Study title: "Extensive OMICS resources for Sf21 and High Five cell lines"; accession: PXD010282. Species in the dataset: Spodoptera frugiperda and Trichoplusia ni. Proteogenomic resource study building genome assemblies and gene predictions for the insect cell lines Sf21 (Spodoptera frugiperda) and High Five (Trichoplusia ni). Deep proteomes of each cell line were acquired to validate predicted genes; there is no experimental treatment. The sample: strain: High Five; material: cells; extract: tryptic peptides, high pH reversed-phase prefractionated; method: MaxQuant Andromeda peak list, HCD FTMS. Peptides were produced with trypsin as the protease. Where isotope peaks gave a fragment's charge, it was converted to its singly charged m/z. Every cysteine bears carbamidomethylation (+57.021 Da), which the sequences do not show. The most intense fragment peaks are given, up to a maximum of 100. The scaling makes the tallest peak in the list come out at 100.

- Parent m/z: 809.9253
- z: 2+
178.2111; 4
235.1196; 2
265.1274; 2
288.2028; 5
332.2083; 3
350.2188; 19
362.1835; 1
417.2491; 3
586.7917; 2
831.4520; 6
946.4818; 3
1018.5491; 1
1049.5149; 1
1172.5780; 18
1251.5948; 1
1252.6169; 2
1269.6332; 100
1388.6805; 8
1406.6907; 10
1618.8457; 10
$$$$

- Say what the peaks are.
  y2+ +IR 288.2028, y3+ +E 417.2491, y7+ 831.4520, y8+ +D 946.4818, y10+ +PE 1172.5780, y10++ 586.7917, y11+ +P 1269.6332, y12+ +H 1406.6907, b3+ +IVH 350.2188, y12-H2O+ 1388.6805, b3-H2O+ 332.2083, prec+ 1618.8457, int. HP 235.1196

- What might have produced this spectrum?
  IVHPPEDVSLDEIR, confident, 99%